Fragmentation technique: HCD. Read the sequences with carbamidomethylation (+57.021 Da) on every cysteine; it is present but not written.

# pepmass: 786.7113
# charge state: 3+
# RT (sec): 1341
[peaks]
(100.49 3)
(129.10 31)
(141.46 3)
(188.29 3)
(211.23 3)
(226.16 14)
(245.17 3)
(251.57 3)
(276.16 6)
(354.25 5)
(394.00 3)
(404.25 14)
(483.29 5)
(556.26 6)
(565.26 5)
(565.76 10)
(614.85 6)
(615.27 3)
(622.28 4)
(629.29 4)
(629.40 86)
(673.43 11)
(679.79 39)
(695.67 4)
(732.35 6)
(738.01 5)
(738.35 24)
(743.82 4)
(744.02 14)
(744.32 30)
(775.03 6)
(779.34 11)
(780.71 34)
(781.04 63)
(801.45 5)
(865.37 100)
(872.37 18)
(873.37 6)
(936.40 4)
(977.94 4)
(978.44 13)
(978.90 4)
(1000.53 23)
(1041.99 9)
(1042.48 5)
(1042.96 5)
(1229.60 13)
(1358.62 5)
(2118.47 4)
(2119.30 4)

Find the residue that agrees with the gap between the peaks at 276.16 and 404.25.
A residue mass of 128.09, that of lysine (K), matches the observed gap of 128.09.

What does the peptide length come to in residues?
The peptide has 22 residues.

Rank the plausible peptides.
AREEEEQKEGGDGAAGDPKKEK
Posterior probability: 99%

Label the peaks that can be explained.
b17++: 865.37
y5: 629.40
p-NH3+++: 781.04
b12++: 679.79
p-H2O+++: 780.71
y1-H2O: 129.10
b6: 744.32
y10: 1000.53
b7: 872.37
PK internal: 226.16
y3: 404.25
y13: 1229.60
b15++: 779.34
b20++: 1041.99
y2: 276.16
b9-H2O++: 556.26
b9++: 565.26
PKKE internal: 483.29
y7: 801.45
PKK internal: 354.25
b11++: 622.28
b14++: 743.82
b19++: 977.94
b5: 615.27